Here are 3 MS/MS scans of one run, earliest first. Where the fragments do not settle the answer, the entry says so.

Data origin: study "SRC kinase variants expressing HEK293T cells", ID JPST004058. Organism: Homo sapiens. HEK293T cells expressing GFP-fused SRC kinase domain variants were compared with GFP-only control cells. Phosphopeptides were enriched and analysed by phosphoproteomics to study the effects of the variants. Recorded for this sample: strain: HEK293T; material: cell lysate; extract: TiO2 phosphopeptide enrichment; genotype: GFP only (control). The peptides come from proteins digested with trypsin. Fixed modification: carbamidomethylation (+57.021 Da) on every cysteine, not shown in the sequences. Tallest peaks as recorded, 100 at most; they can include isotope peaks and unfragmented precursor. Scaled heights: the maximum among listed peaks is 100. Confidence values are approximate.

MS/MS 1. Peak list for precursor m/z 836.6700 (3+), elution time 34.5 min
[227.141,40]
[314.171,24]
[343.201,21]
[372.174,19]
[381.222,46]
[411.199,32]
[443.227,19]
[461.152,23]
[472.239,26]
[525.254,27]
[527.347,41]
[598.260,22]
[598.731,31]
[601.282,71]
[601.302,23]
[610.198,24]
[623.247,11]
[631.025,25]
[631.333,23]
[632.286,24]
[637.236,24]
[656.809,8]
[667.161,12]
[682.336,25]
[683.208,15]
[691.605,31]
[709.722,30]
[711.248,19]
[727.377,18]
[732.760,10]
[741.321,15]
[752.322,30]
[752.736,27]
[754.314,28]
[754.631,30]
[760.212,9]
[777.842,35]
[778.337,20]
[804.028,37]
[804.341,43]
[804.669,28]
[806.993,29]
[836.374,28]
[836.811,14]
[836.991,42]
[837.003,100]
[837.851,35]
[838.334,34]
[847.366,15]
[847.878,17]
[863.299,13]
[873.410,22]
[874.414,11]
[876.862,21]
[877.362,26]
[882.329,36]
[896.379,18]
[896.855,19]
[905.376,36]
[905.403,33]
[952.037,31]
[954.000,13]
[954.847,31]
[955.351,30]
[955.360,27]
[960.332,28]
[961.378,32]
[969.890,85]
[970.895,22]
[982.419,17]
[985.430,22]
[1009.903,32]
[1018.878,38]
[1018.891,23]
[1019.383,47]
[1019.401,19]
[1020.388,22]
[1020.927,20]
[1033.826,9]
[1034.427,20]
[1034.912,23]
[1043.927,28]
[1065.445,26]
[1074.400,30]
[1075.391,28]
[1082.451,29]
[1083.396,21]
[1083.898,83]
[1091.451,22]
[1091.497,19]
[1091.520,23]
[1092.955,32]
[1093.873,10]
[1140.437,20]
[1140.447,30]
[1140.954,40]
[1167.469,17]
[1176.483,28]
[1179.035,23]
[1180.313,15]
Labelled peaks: 873.410 y7 | 741.321 y12^2 | 882.329 y14^2 | 1018.878 y17^2 | 1083.396 y18^2 | 343.201 b4 | 472.239 b5 | 601.282 b6 | 656.809 y11-H3PO4^2 | 876.862 y15-H3PO4^2 | 905.376 y16-H3PO4^2 | 969.890 y17-H3PO4^2 | 1074.400 y18-H2O^2 | 874.414 y7 M+1 | 877.362 y15-H3PO4^2 M+1 | 1019.383 y17^2 M+1
Likeliest peptide: ASALEEGSS(+79.97)DAS(+79.97)QELEISEHMK
Confidence: very weak, 35%
Runners-up: ASALEEGSS(+79.97)DASQELEIS(+79.97)EHMK [very weak, 30%]; ASALEEGS(+79.97)SDAS(+79.97)QELEISEHMK [very weak, 10%]; ASALEEGS(+79.97)SDASQELEIS(+79.97)EHMK [very weak, 10%]; another sequence or form [very weak, 15%]
The peaks do not settle the modification site.

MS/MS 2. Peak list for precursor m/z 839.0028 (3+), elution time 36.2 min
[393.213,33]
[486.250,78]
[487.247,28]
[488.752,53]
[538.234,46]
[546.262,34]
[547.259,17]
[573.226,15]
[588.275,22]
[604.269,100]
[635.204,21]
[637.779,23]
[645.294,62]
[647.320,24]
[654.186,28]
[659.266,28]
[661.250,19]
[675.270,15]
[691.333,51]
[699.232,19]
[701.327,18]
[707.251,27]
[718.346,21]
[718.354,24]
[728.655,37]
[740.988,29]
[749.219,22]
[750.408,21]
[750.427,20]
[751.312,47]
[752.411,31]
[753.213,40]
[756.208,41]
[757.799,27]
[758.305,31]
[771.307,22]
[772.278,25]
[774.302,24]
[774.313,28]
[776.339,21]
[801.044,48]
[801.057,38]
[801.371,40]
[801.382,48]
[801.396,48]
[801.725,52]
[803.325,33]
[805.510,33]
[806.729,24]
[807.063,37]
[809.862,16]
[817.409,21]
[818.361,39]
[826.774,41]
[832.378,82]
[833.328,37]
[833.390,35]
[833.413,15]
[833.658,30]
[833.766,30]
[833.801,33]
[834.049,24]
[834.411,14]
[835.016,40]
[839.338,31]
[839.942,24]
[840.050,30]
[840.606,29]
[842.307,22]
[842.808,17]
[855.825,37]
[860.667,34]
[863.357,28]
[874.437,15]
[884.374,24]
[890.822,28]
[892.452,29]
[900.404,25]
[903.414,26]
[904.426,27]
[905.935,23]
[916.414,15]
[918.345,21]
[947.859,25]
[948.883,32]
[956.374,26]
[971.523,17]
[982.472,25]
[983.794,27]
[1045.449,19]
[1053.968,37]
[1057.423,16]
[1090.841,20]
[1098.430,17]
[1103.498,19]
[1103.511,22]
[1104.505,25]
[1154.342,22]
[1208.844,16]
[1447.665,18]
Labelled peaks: 604.269 y5 | 832.378 y7 | 903.414 y8 | 1103.498 y10 | 645.294 y11^2 | 833.328 prec-NH3^3 | 833.658 prec-NH3^3 M+1 | 1104.505 y10 M+1
Likeliest peptide: SAS(+79.97)PDDDLGSSNWEAADLGNEER
Confidence: very weak, 30%
Runners-up: SASPDDDLGS(+79.97)SNWEAADLGNEER [very weak, 10%]; S(+79.97)ASPDDDLGSSNWEAADLGNEER [very weak, 10%]; SASPDDDLGSS(+79.97)NWEAADLGNEER [very weak, 5%]; another sequence or form [weak, 45%]
The peaks do not settle the modification site.

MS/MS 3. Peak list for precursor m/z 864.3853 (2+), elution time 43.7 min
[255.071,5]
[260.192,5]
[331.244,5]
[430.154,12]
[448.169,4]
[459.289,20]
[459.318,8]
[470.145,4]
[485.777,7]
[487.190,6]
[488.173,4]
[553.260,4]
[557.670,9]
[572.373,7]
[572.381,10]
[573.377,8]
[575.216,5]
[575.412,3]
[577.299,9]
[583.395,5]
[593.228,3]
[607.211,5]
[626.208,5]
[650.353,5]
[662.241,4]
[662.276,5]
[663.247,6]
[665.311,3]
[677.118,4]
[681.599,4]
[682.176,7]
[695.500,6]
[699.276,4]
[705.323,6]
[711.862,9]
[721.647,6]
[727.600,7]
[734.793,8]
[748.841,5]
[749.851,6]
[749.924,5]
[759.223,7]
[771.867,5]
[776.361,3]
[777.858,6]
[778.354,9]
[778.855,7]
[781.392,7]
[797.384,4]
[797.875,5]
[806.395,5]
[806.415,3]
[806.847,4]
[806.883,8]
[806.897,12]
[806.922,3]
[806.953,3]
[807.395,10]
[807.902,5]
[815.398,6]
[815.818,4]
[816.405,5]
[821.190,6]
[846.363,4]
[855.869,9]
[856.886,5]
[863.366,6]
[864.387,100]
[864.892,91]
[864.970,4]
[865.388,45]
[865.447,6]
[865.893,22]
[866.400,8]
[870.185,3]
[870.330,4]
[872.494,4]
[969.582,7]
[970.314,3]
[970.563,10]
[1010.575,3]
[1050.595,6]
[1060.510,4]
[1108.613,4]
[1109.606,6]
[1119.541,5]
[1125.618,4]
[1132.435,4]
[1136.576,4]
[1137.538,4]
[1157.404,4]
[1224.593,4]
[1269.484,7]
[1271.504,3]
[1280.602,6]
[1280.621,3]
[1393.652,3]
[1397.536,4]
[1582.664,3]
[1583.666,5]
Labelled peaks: 260.192 y2 | 459.289 y4 | 572.373 y5 | 872.494 y7 | 1280.602 y11 | 705.323 y12^2 | 748.841 y13^2 | 448.169 b5 | 759.223 b8 | 970.314 b10 | 1269.484 b12 | 1397.536 b13 | 1125.618 y10-H3PO4 | 771.867 y15-H3PO4^2 | 430.154 b5-H2O | 815.398 prec-H3PO4^2 | 855.869 prec-NH3^2 | 864.387 prec^2 | 864.892 prec^2 M+1 | 865.388 prec^2 M+2 | 865.893 prec^2 M+3
Likeliest peptide: SSGSEGS(+79.97)SPNWLQALK
Confidence: weak, 55%
Runners-up: SSGSEGSS(+79.97)PNWLQALK [weak, 40%]
The peaks do not settle the modification site.